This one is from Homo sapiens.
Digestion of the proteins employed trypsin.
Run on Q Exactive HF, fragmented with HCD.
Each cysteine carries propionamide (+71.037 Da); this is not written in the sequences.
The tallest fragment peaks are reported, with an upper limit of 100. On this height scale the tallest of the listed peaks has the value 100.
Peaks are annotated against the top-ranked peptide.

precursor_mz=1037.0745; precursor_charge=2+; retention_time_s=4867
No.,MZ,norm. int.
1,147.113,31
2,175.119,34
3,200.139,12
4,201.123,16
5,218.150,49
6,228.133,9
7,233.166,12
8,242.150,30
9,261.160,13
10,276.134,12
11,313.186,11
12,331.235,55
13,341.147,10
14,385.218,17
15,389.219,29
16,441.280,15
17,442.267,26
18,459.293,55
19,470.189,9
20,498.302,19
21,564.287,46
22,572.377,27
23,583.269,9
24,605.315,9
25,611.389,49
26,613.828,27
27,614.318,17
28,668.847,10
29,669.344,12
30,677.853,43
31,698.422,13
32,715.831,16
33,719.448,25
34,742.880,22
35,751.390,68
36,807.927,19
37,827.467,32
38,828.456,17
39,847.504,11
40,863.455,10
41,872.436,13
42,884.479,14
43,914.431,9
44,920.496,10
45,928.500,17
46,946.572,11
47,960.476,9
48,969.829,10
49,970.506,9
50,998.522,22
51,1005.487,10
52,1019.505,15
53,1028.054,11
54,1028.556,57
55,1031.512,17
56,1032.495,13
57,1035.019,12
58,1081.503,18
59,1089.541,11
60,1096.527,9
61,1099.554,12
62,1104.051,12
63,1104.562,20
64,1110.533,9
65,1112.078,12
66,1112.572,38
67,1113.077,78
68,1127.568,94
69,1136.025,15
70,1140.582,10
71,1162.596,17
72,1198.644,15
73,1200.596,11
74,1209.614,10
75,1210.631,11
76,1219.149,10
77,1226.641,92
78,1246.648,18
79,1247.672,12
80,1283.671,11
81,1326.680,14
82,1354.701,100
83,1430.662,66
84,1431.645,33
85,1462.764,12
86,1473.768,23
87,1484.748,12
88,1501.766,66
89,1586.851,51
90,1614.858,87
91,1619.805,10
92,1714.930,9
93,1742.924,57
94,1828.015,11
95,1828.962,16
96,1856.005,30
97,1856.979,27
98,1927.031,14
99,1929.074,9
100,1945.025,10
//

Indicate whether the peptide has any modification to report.
No, there is none to report.

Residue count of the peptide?
It has 18 residues.

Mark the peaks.
147.113: y1
200.139: y2-H2O
201.123: y2-NH3
218.150: y2
228.133: int. VQ
233.166: int. FI-CO
242.150: int. IQ
261.160: int. FI
276.134: int. QF
313.186: int. QLA
331.235: y3
385.218: b3
389.219: int. QFI
441.280: y4-H2O
442.267: y4-NH3
459.293: y4
498.302: b4
564.287: b10++
572.377: y5
605.315: b11-NH3++
611.389: b5
613.828: b11++
668.847: b12-H2O++
669.344: b12-NH3++
677.853: b12++
698.422: b6
719.448: y6
742.880: b13-NH3++
751.390: b13++
807.927: b14++
827.467: b7
847.504: y7
863.455: b15-NH3++
884.479: b8
928.500: b16++
946.572: y8
998.522: b9
1028.054: precursor-H2O++
1028.556: precursor-NH3++
1110.533: b10-NH3
1127.568: b10
1198.644: a11
1209.614: b11-NH3
1226.641: b11
1354.701: b12
1462.764: y13
1473.768: a13
1484.748: b13-NH3
1501.766: b13
1586.851: a14
1614.858: b14
1742.924: b15
1856.005: b16
1927.031: b17

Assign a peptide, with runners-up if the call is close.
RVEILSEGNEVQFIQLAK
ID confidence: firm, 99%

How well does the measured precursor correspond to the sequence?
The calculated value is m/z 1037.0706, and the resulting error is +3.8 ppm.